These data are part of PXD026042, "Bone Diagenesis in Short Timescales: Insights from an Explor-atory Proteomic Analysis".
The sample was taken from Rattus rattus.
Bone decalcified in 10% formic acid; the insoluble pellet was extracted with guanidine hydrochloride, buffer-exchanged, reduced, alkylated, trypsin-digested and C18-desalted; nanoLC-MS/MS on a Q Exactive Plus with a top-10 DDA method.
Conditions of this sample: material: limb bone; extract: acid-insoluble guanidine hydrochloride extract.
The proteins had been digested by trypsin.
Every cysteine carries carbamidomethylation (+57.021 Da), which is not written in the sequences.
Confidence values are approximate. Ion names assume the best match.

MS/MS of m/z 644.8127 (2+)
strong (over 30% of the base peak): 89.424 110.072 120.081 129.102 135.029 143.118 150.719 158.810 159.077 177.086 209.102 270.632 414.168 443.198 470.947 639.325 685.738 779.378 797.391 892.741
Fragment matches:
imm(H): 110.072
imm(F): 120.081
y2-H2O: 159.077
y2: 177.086
b2: 209.102
b4: 443.198
b6: 639.325
b8-H2O: 779.378
b8: 797.391
Ranked matches:
#1 HAFSPVASVESAS - 90%
Chemical formula: C56H85N15O20
Explained intensity: 48%
Bond coverage: 5 of 12
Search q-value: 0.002
Cleavage: one end was not made by the enzyme
Residues whose order the peaks leave open: H1-A2, F3-S4, P5-V6, A7-S8, V9-S11, A12-S13